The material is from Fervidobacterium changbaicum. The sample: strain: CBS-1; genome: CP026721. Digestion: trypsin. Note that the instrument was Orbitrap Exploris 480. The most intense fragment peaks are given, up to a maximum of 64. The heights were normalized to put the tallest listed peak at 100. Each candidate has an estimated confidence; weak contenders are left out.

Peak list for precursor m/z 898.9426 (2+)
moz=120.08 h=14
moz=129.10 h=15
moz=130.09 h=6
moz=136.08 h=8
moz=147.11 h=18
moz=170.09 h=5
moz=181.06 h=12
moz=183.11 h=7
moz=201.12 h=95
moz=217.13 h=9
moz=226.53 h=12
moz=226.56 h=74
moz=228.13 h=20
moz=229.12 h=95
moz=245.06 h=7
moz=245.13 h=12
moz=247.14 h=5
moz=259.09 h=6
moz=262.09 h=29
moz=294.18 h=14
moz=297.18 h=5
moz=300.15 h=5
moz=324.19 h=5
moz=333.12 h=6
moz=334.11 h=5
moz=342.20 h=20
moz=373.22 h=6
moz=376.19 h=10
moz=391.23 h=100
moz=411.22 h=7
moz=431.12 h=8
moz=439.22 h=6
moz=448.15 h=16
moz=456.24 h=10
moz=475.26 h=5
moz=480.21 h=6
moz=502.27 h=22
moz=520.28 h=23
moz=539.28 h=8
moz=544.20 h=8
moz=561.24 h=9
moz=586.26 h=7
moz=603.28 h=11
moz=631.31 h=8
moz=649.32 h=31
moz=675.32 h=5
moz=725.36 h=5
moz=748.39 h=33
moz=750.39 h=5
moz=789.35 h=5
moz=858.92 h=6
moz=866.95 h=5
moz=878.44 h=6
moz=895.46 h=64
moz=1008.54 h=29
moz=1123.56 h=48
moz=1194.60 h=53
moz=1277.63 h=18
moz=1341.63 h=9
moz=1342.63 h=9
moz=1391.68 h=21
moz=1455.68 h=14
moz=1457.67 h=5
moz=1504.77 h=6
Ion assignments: 120.08 [immonium F] | 129.10 [y1-H2O] | 130.09 [y1-NH3] | 147.11 [y1] | 201.12 [a2] | 217.13 [int PF-CO] | 228.13 [int LN] | 229.12 [b2] | 245.13 [int PF] | 247.14 [int FV] | 259.09 [int EE] | 262.09 [int NM[Oxidation]] | 294.18 [y2] | 300.15 [int ADI] | 324.19 [b3-H2O] | 333.12 [int NM[Oxidation]A] | 334.11 [int M[Oxidation]AD] | 342.20 [b3] | 373.22 [y3-H2O] | 376.19 [int DIF] | 391.23 [y3] | 439.22 [b4-NH3] | 448.15 [int NM[Oxidation]AD] | 456.24 [b4] | 475.26 [int DIFV] | 502.27 [y4-H2O] | 520.28 [y4] | 539.28 [b5-CH4SO] | 586.26 [b5-NH3] | 603.28 [b5] | 631.31 [y5-H2O] | 649.32 [y5] | 748.39 [y6] | 789.35 [b7] | 878.44 [y7-NH3] | 895.46 [y7] | 1008.54 [y8] | 1123.56 [y9] | 1194.60 [y10] | 1341.63 [y11] | 1342.63 [y11 isotope] | 1391.68 [y12-CH4SO] | 1455.68 [y12] | 1504.77 [y13-CH4SO]
First choice: DLLNM[Oxidation]ADIFVEEPFK
Chance of being right: 0.99
Lower-ranked matches: none
Mods: oxidation on M5
Theoretical neutral mass: 1795.8702 Da
Share of listed intensity explained: 81%
Bonds covered: 13 of 14
Protein match: Uncharacterized protein (CBS1_04960, A0ABX5QRW9)
Location: 250-264